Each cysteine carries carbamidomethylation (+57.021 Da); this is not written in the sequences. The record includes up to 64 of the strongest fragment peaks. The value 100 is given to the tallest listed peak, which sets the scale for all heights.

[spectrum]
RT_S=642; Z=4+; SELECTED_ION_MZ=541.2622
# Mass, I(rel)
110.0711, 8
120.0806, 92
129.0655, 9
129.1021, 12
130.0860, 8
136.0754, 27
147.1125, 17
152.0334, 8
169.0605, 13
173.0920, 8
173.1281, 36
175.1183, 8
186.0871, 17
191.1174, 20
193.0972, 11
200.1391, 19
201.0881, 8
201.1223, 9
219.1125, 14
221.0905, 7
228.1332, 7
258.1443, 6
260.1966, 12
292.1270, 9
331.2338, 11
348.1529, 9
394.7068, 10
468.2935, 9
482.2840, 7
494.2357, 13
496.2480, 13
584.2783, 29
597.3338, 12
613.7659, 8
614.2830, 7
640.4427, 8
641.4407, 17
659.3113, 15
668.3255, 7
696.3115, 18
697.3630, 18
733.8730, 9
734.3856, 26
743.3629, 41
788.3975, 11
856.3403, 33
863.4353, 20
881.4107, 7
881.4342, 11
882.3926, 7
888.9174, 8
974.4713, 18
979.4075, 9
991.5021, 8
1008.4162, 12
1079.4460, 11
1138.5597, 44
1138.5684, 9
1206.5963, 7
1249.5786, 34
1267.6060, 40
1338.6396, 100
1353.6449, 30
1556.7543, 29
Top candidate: GQSLGYAFAEFQEHEHALK
ID confidence: very strong
PTMs: none
Error: -1.5 ppm
Explained intensity: 66%
Bonds covered: 15 of 18
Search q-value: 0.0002
Residues the ladder does not order: G1-Q2, S3-L4, G5-Y6
Annotated peaks: 110.07 Imm-H, 120.08 Imm-F, 129.10 y1-H2O, 130.09 y1-NH3, 136.08 Imm-Y, 147.11 y1, 169.06 b2-NH3, 173.09 AE-CO internal, 173.13 SL-CO internal, 186.09 b2, 191.12 AF-CO internal, 193.10 GY-CO internal, 201.09 AE internal, 201.12 SL internal, 219.11 AF internal, 221.09 GY internal, 258.14 SLG internal, 260.20 y2, 292.13 GYA internal, 331.23 y3, 348.15 FAE internal, 468.29 y4, 496.25 y8++, 597.33 y5, 659.31 b7-H2O, 734.39 y6, 743.36 y12++, 863.44 y7, 888.92 y15++, 974.47 y8-NH3, 991.50 y8, 1138.56 y9, 1267.61 y10, 1338.64 y11, 1556.75 y13

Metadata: Protein cleavage by trypsin. The data come from Orbitrap Fusion Lumos.